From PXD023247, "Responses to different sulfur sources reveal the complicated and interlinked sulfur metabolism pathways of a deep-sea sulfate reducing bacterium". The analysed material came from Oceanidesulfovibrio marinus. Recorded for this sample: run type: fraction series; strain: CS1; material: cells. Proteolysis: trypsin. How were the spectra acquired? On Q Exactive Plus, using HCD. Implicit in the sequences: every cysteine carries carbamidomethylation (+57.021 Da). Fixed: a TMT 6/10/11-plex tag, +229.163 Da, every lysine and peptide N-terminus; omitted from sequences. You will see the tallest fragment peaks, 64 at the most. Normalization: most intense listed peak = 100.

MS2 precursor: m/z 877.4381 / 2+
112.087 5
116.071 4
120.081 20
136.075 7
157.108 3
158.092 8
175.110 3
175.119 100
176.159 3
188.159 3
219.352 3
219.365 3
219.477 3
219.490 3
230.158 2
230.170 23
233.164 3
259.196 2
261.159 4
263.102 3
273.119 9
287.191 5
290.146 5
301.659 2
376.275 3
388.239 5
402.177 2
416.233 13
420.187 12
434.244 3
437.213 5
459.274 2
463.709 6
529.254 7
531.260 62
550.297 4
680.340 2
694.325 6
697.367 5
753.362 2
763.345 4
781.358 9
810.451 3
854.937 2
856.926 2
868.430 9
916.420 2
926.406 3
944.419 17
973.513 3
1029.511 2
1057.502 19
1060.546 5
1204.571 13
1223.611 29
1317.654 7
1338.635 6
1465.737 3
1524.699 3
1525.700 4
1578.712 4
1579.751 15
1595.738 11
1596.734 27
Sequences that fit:
- GEDYSYIFLFDR [confident, 99%]
Modified residues: only the fixed ones; Theoretical neutral mass: 1752.8562 Da; Precursor error: +3.1 ppm; Backbone bonds with an ion: 11 of 11; Species: Oceanidesulfovibrio marinus
Fragment ions: y1 (175.119); y2 (290.146); y3 (437.213); y4 (550.297); y5 (697.367); y6 (810.451); y7 (973.513); y8 (1060.546); y9 (1223.611); y10 (1338.635); b1 (287.191); b2 (416.233); b3 (531.260); b4 (694.325); b5 (781.358); b6 (944.419); b7 (1057.502); b8 (1204.571); b9 (1317.654); b11 (1579.751); y1-H2O (157.108); y1-NH3 (158.092); y2-NH3 (273.119); y3-NH3 (420.187); y5-NH3 (680.340); b5-H2O (763.345); b6-H2O (926.406); a1 (259.196); a2 (388.239); a5 (753.362); a6 (916.420); a7 (1029.511); precursor-H2O(2+) (868.430); int(IF-CO) (233.164); int(IF) (261.159); int(FD) (263.102); Imm-R-NH3 (112.087); Imm-F (120.081); Imm-Y (136.075); tag ion (230.170)